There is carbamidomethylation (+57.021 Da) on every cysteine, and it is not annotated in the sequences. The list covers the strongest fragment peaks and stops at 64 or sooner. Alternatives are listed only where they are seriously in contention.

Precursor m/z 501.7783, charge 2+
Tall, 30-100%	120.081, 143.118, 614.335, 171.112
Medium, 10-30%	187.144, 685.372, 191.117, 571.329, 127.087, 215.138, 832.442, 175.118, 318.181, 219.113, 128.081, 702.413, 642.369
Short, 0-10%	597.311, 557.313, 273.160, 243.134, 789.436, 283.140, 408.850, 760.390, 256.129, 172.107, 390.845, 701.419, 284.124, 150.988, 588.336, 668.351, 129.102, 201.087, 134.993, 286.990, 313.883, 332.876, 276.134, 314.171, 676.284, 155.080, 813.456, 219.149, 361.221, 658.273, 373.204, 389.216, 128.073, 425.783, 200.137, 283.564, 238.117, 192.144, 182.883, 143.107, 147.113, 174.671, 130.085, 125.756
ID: AVFAGGPGK[Carbamyl]R
P(correct): 90%
Formula: C44H71N15O12
Calculated monoisotopic mass: 1001.5407 Da
Error: +1.4 ppm
Cleavages seen: 5 of 9
Protein match: Phycobilisome rod-core linker polypeptide (Synpcc7942_2030, Q31LK9)
Observed mass: 1001.542 Da
Ion assignments:
ion	m/z
imm. F	120.081
internal GP-CO	127.087
a2	143.118
internal GP	155.080
b2	171.112
y1	175.118
internal FA-CO	191.117
internal FA	219.113
internal FAG	276.134
internal AGGP	283.140
b3	318.181
a4	361.221
b4	389.216
y5	557.313
y6-NH3	597.311
y6	614.335
y7-NH3	668.351
y7	685.372
y8	832.442

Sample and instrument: The origin of the sample is Synechococcus elongatus PCC 7942 = FACHB-805. Sample conditions: strain: PCC 7942; material: cells; genotype: sucrose export strain (CscB-SPS); extract: streptavidin-enriched biotinylated proteins; comparison: ManS-APEX2 bait versus parent strain without fusion. enzyme=trypsin. Measurements were performed with Q Exactive as the instrument. The peak lists were processed by MaxQuant, which moves fragments of known charge to their 1+ m/z.